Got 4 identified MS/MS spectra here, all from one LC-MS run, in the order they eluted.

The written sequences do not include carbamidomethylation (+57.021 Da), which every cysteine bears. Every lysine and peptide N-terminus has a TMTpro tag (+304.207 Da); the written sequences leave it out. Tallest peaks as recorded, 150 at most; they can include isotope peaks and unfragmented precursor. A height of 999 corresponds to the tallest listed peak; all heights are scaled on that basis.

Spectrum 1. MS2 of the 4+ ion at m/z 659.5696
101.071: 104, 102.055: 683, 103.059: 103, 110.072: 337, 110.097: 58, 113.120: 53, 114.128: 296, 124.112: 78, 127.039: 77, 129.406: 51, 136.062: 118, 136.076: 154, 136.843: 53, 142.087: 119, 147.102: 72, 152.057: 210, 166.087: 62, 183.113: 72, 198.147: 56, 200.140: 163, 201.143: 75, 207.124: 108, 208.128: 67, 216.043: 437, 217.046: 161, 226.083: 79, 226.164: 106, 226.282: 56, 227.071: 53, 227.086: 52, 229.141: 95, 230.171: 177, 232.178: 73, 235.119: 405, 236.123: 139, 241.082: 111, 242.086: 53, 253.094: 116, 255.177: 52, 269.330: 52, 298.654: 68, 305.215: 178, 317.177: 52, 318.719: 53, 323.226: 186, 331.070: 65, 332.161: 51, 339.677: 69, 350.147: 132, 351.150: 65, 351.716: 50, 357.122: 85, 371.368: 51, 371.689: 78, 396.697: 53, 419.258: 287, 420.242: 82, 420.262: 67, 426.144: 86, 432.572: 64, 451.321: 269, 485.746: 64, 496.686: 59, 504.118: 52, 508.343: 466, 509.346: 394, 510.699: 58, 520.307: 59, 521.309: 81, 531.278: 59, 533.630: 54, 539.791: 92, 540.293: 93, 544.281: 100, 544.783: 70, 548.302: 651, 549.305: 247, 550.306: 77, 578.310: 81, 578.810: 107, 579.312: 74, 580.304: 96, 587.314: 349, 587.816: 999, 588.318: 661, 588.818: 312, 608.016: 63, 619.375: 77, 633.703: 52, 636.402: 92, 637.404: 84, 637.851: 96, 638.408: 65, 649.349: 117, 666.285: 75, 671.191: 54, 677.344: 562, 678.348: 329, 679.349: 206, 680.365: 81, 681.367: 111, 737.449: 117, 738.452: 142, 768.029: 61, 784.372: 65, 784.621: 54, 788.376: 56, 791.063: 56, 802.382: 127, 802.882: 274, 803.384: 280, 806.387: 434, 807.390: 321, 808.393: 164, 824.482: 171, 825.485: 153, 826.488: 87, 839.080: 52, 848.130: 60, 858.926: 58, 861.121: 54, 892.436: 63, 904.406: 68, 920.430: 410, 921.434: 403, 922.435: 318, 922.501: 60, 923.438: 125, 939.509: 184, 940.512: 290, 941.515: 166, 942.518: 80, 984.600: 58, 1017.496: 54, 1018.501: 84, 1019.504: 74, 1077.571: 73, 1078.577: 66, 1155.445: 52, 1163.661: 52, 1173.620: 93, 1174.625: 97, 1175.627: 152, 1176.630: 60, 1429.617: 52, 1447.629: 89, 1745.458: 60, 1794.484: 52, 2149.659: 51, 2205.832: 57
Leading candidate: NEEENIY(ph)SVPHDSTQGK (0.98)
Molecular formula: C97[13C]14H174N25[15N]4O42P
Labelled peaks: 102.055 = E immonium, 548.302 = b2, 677.344 = b3, 508.343 = y2, 216.043 = Y(ph) immonium, 806.387 = b4, 920.430 = b5, 921.434 = b5 isotope, 587.314 = y8²⁺, 110.072 = H immonium, 678.348 = b3 isotope, 807.390 = b4 isotope, 922.435 = b5 2nd isotope, 419.258 = b1, 451.321 = y1, 549.305 = b2 isotope, 679.349 = b3 2nd isotope, 939.509 = y6, 305.215 = intact tag, 824.482 = y5, 808.393 = b4 2nd isotope, 217.046 = Y(ph) immonium isotope, 136.076 = Y immonium, 825.485 = y5 isotope, 350.147 = int(PHD), 923.438 = b5 3rd isotope, 737.449 = y4, 649.349 = a3, 578.810 = y8-H2O²⁺ isotope, 226.164 = y1²⁺, 101.071 = Q immonium, 103.059 = E immonium isotope, 1174.625 = y8 isotope, 1173.620 = y8, 636.402 = y3, 826.488 = y5 2nd isotope, 680.365 = y10²⁺, 578.310 = y8-H2O²⁺, 550.306 = b2 2nd isotope, 619.375 = y3-NH3, 666.285 = int(PHDSTQ), 579.312 = y8-H2O²⁺ 2nd isotope, 420.262 = b1 isotope, 351.150 = int(PHD) isotope, 892.436 = a5, 520.307 = a2, 531.278 = b2-NH3, 788.376 = b4-H2O

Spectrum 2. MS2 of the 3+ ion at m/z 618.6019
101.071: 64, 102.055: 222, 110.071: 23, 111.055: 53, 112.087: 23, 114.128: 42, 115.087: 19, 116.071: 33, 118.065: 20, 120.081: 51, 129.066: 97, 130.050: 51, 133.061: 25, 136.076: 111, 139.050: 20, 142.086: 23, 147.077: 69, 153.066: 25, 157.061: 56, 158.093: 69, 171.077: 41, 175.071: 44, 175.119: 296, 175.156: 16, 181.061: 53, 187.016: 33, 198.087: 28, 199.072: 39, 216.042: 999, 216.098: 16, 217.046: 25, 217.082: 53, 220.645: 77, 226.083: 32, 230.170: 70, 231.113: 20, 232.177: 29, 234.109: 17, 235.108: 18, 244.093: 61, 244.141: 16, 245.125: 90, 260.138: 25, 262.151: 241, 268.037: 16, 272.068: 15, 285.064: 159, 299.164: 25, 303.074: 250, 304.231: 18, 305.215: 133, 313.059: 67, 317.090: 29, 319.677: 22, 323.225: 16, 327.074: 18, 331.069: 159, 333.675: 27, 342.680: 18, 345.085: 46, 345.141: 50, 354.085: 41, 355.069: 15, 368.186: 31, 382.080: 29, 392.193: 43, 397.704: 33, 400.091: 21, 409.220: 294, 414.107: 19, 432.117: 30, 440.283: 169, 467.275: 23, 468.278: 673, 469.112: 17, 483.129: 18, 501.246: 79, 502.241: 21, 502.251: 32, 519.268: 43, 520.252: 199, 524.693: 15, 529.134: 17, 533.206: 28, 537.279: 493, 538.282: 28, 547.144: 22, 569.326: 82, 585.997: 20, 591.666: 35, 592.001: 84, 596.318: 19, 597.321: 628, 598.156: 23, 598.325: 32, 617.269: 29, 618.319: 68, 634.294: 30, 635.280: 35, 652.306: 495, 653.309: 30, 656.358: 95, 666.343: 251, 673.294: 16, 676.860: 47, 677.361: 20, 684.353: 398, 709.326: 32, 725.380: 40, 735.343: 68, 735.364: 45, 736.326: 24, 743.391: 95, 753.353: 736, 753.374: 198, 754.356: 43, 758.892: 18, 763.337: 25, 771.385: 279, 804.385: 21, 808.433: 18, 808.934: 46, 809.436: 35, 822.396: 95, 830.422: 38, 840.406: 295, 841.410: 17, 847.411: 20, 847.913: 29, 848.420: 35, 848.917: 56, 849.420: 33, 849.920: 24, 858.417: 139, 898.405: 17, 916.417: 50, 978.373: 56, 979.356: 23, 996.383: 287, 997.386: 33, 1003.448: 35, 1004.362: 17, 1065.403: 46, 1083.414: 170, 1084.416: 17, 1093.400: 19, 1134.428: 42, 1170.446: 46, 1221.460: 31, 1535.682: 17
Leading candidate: YESSSY(ph)TDQFSR (0.99)
Molecular formula: C71[13C]7H114N17[15N]2O31P
Labelled peaks: 216.042 = Y(ph) immonium, 753.353 = y6, 468.278 = b1, 597.321 = b2, 652.306 = y5, 537.279 = y4, 684.353 = b3, 175.119 = y1, 840.406 = b5-H2O, 409.220 = y3, 996.383 = y7, 771.385 = b4, 666.343 = b3-H2O, 303.074 = int(SY(ph)-CO), 262.151 = y2, 102.055 = E immonium, 520.252 = y4-NH3, 753.374 = b4-H2O, 1083.414 = y8, 440.283 = a1, 331.069 = int(SY(ph)), 858.417 = b5, 305.215 = intact tag, 136.076 = Y immonium, 743.391 = a4, 656.358 = a3, 245.125 = y2-NH3, 569.326 = a2, 158.093 = y1-NH3, 147.077 = int(SS-CO), 735.343 = y6-H2O, 313.059 = int(SY(ph)-H2O), 101.071 = Q immonium, 244.093 = int(DQ), 157.061 = int(SS-H2O), 978.373 = y7-H2O, 217.082 = int(ES), 120.081 = F immonium, 345.141 = int(TDQ), 345.085 = int(Y(ph)T), 1065.403 = y8-H2O, 1170.446 = y9, 175.071 = int(SS), 392.193 = y3-NH3, 754.356 = y6 isotope, 519.268 = y4-H2O, 199.072 = int(ES-H2O), 830.422 = a5, 635.280 = y5-NH3, 997.386 = y7 isotope, 598.325 = b2 isotope, 432.117 = int(SY(ph)T), 634.294 = y5-H2O, 653.309 = y5 isotope, 317.090 = int(Y(ph)T-CO), 533.206 = y8-H2O²⁺, 538.282 = y4 isotope, 217.046 = Y(ph) immonium isotope, 260.138 = y4-H2O²⁺, 736.326 = y6-NH3, 112.087 = R-NH3 immonium, 979.356 = y7-NH3, 547.144 = int(SY(ph)TD), 414.107 = int(SY(ph)T-H2O), 235.108 = int(FS), 327.074 = int(Y(ph)T-H2O), 841.410 = b5-H2O isotope, 1084.416 = y8 isotope, 216.098 = int(DQ-CO), 244.141 = y2-H2O

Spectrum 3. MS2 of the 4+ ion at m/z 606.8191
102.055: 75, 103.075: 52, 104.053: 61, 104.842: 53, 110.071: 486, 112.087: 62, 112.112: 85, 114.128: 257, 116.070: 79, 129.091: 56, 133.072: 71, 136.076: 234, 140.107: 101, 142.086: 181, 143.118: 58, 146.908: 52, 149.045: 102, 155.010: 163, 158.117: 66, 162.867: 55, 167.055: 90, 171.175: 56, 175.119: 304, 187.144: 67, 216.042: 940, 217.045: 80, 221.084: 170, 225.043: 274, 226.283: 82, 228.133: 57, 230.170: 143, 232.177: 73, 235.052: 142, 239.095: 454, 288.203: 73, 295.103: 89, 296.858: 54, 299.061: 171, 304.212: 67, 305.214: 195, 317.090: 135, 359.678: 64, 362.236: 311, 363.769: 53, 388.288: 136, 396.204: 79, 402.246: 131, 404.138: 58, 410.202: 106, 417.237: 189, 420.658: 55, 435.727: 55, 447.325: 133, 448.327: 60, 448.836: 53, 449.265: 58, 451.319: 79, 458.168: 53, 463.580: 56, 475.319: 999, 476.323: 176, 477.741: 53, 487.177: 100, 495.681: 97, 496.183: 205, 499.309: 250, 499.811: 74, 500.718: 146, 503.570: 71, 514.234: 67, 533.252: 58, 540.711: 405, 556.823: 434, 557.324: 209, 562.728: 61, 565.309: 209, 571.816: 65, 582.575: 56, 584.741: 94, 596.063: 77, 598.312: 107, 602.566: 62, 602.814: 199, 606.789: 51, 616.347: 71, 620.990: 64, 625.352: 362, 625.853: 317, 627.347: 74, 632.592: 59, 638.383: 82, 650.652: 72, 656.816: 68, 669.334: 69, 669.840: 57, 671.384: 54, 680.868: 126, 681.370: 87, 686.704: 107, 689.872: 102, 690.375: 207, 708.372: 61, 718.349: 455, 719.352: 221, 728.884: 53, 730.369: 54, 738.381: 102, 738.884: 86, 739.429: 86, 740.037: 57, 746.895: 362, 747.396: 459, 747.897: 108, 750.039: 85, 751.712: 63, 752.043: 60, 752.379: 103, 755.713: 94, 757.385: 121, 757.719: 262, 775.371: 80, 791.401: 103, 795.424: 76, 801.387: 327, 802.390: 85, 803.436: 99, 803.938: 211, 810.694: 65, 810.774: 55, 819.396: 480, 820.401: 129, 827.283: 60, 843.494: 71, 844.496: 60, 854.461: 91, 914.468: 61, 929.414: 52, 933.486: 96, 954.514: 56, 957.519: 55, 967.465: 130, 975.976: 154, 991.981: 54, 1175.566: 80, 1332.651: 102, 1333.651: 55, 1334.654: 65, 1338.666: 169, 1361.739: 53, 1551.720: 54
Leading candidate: GIY(ph)TLNEHDKYNIR (0.99)
Molecular formula: C93[13C]14H169N24[15N]4O33P
Labelled peaks: 475.319 = b2, 216.042 = Y(ph) immonium, 110.071 = H immonium, 819.396 = b4, 747.396 = y9²⁺ isotope, 718.349 = b3, 556.823 = y6²⁺, 746.895 = y9²⁺, 625.352 = y7²⁺, 801.387 = b4-H2O, 625.853 = y7²⁺ isotope, 362.236 = b1, 175.119 = y1, 499.309 = y5²⁺, 136.076 = Y immonium, 719.352 = b3 isotope, 557.324 = y6²⁺ isotope, 565.309 = y4, 305.214 = intact tag, 417.237 = y7³⁺, 476.323 = b2 isotope, 447.325 = a2, 402.246 = y3, 820.401 = b4 isotope, 680.868 = y8-H2O²⁺, 747.897 = y9²⁺ 2nd isotope, 791.401 = a4, 689.872 = y8²⁺, 738.381 = y9-NH3²⁺, 803.436 = y10²⁺, 681.370 = y8-H2O²⁺ isotope, 738.884 = y9-NH3²⁺ isotope, 802.390 = b4-H2O isotope, 1175.566 = b7, 217.045 = Y(ph) immonium isotope, 102.055 = E immonium, 499.811 = y5²⁺ isotope, 288.203 = y2, 650.652 = y12³⁺, 616.347 = y7-H2O²⁺, 656.816 = b8²⁺, 112.087 = R-NH3 immonium, 602.566 = precursor-NH3⁴⁺, 914.468 = b5-H2O, 448.327 = a2 isotope, 458.168 = int(IY(ph)T)

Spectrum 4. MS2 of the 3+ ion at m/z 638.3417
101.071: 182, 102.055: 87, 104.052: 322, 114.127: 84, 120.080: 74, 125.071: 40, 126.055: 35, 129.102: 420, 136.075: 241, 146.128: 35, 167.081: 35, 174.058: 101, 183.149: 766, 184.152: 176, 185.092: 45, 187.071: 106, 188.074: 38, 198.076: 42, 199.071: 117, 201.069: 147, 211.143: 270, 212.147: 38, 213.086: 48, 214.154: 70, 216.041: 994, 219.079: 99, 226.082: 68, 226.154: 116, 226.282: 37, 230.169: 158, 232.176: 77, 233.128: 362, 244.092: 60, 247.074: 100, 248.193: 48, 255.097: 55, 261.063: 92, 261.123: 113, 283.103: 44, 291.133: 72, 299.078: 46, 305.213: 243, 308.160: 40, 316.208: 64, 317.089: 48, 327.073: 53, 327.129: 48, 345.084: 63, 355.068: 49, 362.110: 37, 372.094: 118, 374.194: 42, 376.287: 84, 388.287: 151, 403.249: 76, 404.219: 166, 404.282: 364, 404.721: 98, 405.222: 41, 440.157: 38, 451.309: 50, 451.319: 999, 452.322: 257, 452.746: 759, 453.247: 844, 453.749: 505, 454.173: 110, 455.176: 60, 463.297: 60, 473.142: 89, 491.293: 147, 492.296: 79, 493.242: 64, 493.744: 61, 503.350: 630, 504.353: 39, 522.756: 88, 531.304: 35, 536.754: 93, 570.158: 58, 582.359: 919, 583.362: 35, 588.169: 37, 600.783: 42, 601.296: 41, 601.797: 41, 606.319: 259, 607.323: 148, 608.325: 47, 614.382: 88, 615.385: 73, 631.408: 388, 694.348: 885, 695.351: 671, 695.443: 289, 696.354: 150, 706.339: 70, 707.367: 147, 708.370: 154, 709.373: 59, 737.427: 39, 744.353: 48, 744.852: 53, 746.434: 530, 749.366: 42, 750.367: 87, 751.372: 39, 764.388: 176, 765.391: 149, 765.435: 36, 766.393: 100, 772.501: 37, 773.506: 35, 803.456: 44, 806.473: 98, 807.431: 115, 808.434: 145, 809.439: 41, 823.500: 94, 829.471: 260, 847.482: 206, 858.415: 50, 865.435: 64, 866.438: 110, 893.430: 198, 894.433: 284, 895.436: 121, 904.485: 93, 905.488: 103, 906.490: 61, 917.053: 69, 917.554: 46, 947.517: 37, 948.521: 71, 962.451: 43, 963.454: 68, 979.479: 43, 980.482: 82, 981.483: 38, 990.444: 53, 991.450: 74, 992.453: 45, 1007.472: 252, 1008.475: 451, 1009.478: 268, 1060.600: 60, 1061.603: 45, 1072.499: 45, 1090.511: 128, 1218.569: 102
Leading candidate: VVQDTY(ph)QIMK (0.99)
Molecular formula: C70[13C]14H140N15[15N]4O26PS
Labelled peaks: 451.319 = y1, 216.041 = Y(ph) immonium, 582.359 = y2, 503.350 = b2, 746.434 = b4, 631.408 = b3, 404.282 = b1, 104.052 = M immonium, 695.443 = y3, 829.471 = b5-H2O, 452.322 = y1 isotope, 305.213 = intact tag, 136.075 = Y immonium, 847.482 = b5, 101.071 = Q immonium, 1090.511 = b6, 1218.569 = b7, 806.473 = y4-NH3, 823.500 = y4, 473.142 = int(TY(ph)Q), 614.382 = b3-NH3, 376.287 = a1, 615.385 = b3-NH3 isotope, 1072.499 = b6-H2O, 504.353 = b2 isotope, 588.169 = int(QDTY(ph)), 583.362 = y2 isotope

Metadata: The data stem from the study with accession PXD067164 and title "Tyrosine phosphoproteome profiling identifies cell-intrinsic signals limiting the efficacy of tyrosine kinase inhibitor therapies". Origin (species): Homo sapiens. Sample conditions: material: cultured cancer cells; medium: RPMI-1640 with 10% FBS; extract: phosphotyrosine peptide immunoprecipitation then Fe-NTA enrichment. The digest was prepared with trypsin. Spectra were recorded on Orbitrap Exploris 480 using HCD fragmentation.